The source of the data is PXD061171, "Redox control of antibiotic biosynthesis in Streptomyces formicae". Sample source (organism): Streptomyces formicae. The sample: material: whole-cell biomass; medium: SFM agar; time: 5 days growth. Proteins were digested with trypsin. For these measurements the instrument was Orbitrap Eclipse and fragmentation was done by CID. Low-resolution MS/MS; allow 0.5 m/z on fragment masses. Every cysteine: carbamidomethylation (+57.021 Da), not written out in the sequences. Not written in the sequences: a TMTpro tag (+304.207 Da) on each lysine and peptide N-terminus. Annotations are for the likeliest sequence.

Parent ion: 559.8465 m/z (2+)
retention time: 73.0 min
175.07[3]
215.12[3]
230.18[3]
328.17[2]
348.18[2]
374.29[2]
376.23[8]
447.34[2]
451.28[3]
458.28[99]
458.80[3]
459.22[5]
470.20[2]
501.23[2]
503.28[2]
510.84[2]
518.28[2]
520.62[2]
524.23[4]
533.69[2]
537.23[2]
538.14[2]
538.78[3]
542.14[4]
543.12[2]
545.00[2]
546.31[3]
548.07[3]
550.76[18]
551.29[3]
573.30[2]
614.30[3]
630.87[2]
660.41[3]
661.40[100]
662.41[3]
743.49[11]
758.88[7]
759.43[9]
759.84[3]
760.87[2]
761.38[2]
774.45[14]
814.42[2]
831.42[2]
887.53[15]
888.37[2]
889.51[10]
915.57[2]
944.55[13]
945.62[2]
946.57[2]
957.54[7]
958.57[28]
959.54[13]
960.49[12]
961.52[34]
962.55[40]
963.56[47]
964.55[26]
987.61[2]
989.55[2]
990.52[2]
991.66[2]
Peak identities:
175.07 y1
458.28 y4
573.30 y5
546.31 b2
661.40 b3
774.45 b4
944.55 b6
328.17 y3-NH3
550.76 precursor-H2O^2
662.41 b3 iso1
945.62 b6 iso1
Suggested sequence: QLDLGLR
Probability correct: 0.90
Modifications: only the fixed ones
Formula: C43[13C]7H88N12[15N]2O14
Calculated monoisotopic mass: 1117.6780 Da
Mass error: +0.4 ppm
Residues the ladder does not order: Q1-L2, G5-L6